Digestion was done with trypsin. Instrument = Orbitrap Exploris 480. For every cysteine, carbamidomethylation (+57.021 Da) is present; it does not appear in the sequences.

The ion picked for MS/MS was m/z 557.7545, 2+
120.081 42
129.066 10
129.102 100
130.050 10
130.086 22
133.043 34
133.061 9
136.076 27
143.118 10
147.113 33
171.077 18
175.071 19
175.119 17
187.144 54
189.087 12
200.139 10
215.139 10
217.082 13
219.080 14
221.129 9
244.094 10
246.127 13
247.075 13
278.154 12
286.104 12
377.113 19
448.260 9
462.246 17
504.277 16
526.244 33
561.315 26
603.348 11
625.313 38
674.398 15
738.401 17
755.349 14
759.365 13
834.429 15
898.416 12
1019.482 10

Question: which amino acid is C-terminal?
Arginine (R)

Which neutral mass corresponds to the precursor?
Using (m/z − 1.00728) × 2, the mass is 1113.494 Da.

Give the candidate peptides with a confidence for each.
{"TDCLVFM(ox)GR": "confident, 99%"}

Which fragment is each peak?
y1 +R 175.12 | y4 +FM(ox)G 526.24 | y5 +V 625.31 | y6 +L 738.40 | b2 +TD 217.08 | b3 +C 377.11 | y4-64 462.25 | y5-64 561.32 | y6-64 674.40 | y7-64 834.43 | a2 189.09 | imm(F) 120.08 | imm(C(cam)) 133.04